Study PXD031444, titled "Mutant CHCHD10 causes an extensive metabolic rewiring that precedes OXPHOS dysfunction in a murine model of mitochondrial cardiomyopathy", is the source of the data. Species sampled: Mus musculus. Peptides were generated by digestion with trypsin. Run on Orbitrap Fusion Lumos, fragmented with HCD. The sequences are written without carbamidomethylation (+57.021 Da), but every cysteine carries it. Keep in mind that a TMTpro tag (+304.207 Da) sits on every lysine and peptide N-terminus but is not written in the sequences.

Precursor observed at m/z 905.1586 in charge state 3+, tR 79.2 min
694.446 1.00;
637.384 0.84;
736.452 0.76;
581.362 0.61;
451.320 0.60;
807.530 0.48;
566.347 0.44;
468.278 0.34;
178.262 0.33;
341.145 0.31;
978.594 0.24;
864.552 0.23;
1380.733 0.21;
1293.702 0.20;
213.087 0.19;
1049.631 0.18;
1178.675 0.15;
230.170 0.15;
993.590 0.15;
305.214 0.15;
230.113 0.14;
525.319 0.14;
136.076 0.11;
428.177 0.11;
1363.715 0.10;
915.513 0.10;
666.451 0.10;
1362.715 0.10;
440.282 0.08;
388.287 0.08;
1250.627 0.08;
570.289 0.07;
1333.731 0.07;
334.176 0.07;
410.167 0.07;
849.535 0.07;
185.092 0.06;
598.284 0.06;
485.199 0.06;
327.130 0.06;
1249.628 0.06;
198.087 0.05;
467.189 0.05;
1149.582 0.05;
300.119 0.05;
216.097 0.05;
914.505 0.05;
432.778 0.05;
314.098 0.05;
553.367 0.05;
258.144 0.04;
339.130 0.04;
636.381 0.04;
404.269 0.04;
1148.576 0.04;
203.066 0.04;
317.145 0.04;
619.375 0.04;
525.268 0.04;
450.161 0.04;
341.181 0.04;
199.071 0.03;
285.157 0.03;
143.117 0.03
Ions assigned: 136.076 (Imm-Y), 185.092 (SP internal), 198.087 (QS-H2O internal), 203.066 (DS internal), 213.087 (PD internal), 216.097 (QS internal), 258.144 (SGI internal), 285.157 (LGN internal), 300.119 (DSP internal), 305.214 (cleaved tag), 341.145 (PDQ internal), 428.177 (SPDQ internal), 440.282 (a1), 451.320 (y1), 468.278 (b1), 485.199 (PDQSG internal), 553.367 (a2), 566.347 (y2), 581.362 (b2), 598.284 (PDQSGI internal), 619.375 (y3-H2O), 637.384 (y3), 666.451 (a3), 694.446 (b3), 736.452 (y4), 807.530 (b4), 849.535 (y5), 864.552 (b5), 978.594 (b6), 993.590 (y7), 1049.631 (b7), 1178.675 (b8), 1293.702 (b9), 1333.731 (y10), 1362.715 (b10-H2O), 1363.715 (b10-NH3), 1380.733 (b10)
Top candidate: YLLLGNAEDSPDQSGIVADK, probability 0.99
PTMs: only the fixed ones
Matched intensity: 81%
Bond coverage: 16 of 19
Taxon: Mus musculus
Neutral mass: 2712.454 Da
Residues whose order the peaks leave open: P11-Q13, S14-G15